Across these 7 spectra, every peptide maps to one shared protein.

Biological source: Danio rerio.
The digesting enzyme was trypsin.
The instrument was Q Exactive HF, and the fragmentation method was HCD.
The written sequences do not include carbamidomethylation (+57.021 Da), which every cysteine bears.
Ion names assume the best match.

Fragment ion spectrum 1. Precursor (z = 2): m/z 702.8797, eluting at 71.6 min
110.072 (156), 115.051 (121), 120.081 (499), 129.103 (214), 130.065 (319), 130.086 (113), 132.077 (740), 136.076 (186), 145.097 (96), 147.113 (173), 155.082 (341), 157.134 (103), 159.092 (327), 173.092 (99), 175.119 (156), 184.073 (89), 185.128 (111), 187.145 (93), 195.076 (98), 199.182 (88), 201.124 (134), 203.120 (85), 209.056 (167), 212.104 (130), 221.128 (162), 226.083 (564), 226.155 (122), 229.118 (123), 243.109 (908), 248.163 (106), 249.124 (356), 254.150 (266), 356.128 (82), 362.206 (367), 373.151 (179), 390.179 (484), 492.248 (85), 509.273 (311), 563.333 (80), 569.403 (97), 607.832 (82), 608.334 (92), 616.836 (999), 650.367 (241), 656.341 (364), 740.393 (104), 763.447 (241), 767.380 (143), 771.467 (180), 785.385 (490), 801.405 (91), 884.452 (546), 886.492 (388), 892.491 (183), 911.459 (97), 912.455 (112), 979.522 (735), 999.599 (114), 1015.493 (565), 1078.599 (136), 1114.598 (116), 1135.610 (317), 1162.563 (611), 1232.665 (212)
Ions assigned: y1 +R (175.12), y4 +QLF (563.33), y5 +S (650.37), y6 +L (763.45), y7 +E (892.49), y8 +S (979.52), y9 +V (1078.60), y10 +G (1135.61), y11 +P (1232.67), y11^2 (616.84), b2 +AT (173.09), y11-H2O^2 (607.83), b2-H2O (155.08), a2 (145.10), PGV internal (254.15), immonium F (120.08), y11-H2O^2 13C (608.33)
Proposed peptide: ATPGVSELSQLFR
Confidence in the match: near certain

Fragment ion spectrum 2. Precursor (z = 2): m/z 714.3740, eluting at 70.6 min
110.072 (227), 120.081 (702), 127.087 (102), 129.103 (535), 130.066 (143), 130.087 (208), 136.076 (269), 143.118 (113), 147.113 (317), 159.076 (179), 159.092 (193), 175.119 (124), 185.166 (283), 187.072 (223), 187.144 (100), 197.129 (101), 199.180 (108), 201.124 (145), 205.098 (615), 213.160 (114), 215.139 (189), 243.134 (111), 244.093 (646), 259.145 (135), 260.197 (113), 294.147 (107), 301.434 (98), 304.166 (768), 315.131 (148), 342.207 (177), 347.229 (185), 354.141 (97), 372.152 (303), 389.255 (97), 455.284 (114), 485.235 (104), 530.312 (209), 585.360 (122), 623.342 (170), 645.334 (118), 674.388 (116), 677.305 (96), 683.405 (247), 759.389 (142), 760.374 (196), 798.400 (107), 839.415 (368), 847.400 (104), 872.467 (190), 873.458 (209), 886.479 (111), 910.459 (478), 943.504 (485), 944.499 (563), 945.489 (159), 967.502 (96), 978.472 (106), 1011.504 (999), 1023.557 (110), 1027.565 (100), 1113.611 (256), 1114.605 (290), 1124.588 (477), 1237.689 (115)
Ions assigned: y1 +K (147.11), y2 +L (260.20), y3 +S (347.23), y5 +FE (623.34), y7 +SE (839.42), y8 +A (910.46), y9 +T (1011.50), y10 +I (1124.59), b2 +FG (205.10), b3 +V (304.17), y1-H2O (129.10), y1-NH3 (130.09), immonium F (120.08)
Proposed peptide: FGVITASEFESLK
Confidence in the match: near certain

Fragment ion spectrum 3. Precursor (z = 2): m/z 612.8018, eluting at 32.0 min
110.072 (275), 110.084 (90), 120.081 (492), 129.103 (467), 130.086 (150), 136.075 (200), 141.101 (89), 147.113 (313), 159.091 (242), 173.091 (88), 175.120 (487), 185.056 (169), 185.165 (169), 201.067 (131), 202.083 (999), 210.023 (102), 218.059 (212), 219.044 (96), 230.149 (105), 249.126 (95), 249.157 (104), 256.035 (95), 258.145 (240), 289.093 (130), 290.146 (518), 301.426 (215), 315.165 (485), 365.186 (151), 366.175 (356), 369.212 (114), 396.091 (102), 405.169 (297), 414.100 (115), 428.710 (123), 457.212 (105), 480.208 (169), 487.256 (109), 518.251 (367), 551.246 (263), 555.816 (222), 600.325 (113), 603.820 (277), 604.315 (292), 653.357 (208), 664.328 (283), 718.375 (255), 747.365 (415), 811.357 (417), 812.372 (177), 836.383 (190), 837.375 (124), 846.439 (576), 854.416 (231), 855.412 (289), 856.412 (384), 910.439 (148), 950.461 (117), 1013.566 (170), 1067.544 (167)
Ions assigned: y1 +K (147.11), y3 +AM(+15.99) (365.19), y4 +D (480.21), y5 +A (551.25), y6 +I (664.33), y7 +M(+15.99) (811.36), y8 +V (910.44), b2 +SN (202.08), b3 +L (315.17), y1-H2O (129.10), y1-NH3 (130.09), y2-CH4SO (230.15), y7-CH4SO (747.37), y8-CH4SO (846.44), b2-NH3 (185.06)
Proposed peptide: SNLVM(+15.99)IADAM(+15.99)K
Confidence in the match: near certain

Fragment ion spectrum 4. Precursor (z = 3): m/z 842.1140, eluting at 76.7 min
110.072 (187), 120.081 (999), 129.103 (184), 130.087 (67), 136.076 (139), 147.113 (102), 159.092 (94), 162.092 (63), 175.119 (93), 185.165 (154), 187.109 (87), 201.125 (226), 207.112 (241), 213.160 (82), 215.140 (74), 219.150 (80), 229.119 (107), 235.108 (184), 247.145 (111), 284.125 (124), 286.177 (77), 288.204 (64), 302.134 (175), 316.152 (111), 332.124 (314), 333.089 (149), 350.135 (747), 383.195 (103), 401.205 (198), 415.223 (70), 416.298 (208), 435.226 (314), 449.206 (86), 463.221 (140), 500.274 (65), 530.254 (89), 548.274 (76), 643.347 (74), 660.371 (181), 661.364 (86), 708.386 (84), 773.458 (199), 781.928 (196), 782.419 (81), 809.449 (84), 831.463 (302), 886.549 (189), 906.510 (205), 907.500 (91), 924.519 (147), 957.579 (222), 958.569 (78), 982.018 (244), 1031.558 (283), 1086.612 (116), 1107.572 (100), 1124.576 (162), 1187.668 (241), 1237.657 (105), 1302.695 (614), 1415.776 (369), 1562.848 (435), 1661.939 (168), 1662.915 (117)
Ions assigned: y1 +K (147.11), y3 +LR (416.30), y5 +ED (660.37), y6 +I (773.46), y7 +L (886.55), y8 +A (957.58), y9 +E (1086.61), y10 +T (1187.67), y11 +D (1302.70), y12 +I (1415.78), y12^2 (708.39), y13 +F (1562.85), y13^2 (781.93), y14 +V (1661.94), y14^2 (831.46), y16^2 +SV (924.52), y17^2 +D (982.02), y18^2 +V (1031.56), b2 +FS (235.11), b3 +D (350.14), b4 +I (463.22), y1-H2O (129.10), y1-NH3 (130.09), y5-NH3 (643.35), b3-H2O (332.12), a2 (207.11), a4 (435.23), IV-CO internal (185.17), SV internal (187.11), DI-CO internal (201.13), IV internal (213.16), VF-CO internal (219.15), DI internal (229.12), VF internal (247.15), VDS-H2O internal (284.13), SVV internal (286.18), VDS internal (302.13), SDI internal (316.15), VDSV internal (401.21), SDIV internal (415.22), immonium F (120.08)
Proposed peptide: FSDIVDSVVFIDTEALIEDLRK
Confidence in the match: near certain

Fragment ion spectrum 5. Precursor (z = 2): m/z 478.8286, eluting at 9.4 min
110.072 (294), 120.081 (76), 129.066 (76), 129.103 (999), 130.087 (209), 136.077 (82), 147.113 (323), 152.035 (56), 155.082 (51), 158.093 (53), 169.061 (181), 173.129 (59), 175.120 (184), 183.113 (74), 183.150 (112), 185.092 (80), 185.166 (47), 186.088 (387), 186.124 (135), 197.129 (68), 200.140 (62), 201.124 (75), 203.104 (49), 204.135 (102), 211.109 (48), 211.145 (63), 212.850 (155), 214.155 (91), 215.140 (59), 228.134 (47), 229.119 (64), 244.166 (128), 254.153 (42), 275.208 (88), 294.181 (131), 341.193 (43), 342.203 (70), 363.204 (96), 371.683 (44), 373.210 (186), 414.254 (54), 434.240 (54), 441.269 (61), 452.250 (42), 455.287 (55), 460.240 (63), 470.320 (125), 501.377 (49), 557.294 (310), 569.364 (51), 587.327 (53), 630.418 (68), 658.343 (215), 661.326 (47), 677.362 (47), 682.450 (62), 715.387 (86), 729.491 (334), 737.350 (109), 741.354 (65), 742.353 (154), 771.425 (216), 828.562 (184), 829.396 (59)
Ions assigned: y1 +K (147.11), y2 +K (275.21), y4 +LI (501.38), y5 +E (630.42), y6 +V (729.49), y7 +V (828.56), b5 (569.36), b6 +I (682.45), y1-H2O (129.10), y1-NH3 (130.09), b2-NH3 (211.15), parent-NH3^2 (470.32), VEL internal (342.20), VVEL internal (441.27), VELI internal (455.29)
Proposed peptide: KVVELIKK
Confidence in the match: near certain

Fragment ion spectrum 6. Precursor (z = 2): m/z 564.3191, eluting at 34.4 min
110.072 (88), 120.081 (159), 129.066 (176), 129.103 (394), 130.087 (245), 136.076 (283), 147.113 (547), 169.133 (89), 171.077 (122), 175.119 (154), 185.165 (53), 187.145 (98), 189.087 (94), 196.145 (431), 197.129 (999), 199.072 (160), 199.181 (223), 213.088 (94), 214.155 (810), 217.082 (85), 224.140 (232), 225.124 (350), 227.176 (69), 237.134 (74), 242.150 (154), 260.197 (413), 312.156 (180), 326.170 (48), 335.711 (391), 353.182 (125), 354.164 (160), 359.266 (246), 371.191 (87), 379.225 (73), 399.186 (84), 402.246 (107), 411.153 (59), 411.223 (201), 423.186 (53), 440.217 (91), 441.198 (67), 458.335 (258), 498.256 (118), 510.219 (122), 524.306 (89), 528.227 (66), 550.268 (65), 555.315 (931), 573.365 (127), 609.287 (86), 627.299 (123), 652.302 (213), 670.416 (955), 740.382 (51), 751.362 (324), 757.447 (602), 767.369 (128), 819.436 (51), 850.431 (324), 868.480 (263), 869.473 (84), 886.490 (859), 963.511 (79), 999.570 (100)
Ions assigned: y1 +K (147.11), y2 +L (260.20), y3 +V (359.27), y4 +V (458.34), y5 +D (573.37), y6 +P (670.42), y6^2 (335.71), y7 +S (757.45), y7^2 (379.23), y8 +E (886.49), y9 +I (999.57), b2 +QI (242.15), b3 +E (371.19), y1-H2O (129.10), y1-NH3 (130.09), y8-H2O (868.48), b2-H2O (224.14), b2-NH3 (225.12), b3-H2O (353.18), b3-NH3 (354.16), b4-H2O (440.22), b4-NH3 (441.20), b7-H2O (751.36), b8-H2O (850.43), b9-H2O (963.51), a2 (214.16), parent-H2O^2 (555.32), ES-CO internal (189.09), ES-H2O internal (199.07), PD internal (213.09), ES internal (217.08), PDV internal (312.16), SPDV internal (399.19), PDVV internal (411.22), PDVVL internal (524.31)
Proposed peptide: QIESPDVVLK
Confidence in the match: near certain

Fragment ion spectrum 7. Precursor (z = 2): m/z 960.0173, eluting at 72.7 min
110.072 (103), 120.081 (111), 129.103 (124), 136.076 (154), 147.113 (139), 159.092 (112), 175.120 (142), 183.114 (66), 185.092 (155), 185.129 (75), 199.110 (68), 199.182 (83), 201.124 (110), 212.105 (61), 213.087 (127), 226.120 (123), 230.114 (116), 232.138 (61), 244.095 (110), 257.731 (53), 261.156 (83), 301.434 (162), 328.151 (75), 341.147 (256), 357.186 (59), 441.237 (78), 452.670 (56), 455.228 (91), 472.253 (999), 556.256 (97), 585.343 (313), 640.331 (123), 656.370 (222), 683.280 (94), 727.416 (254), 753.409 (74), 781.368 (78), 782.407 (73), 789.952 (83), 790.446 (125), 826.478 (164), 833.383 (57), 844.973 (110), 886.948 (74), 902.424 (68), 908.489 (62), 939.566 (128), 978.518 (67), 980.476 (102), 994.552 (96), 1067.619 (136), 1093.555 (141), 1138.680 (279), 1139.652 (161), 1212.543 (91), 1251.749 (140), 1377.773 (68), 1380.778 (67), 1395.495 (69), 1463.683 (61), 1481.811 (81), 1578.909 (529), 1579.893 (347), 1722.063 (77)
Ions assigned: y1 +K (147.11), y2 +N (261.16), y4 +PN (472.25), y5 +L (585.34), y6 +A (656.37), y7 +A (727.42), y8 +V (826.48), y9 +L (939.57), y10 +Q (1067.62), y11 +A (1138.68), y12 +L (1251.75), y13 +E (1380.78), y14 +T (1481.81), y15 +P (1578.91), y15^2 (789.95), b2 +DP (213.09), b3 +Q (341.15), b7 (781.37), b9 +AQ (980.48), b10 +L (1093.56), y1-H2O (129.10), y3-H2O (357.19), y4-NH3 (455.23), y16-H2O^2 (844.97), a2 (185.09), LA internal (185.13), PT internal (199.11), PN internal (212.11), PQ internal (226.12), PTE internal (328.15), PTEL internal (441.24), PTELAQ internal (640.33), y15^2 13C (790.45)
Proposed peptide: DPQPTELAQLVAALPNNK
Confidence in the match: near certain

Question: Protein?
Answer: Apolipoprotein Bb, tandem duplicate 1 isoform X1 (apobb.1, A0A8M2B7H0).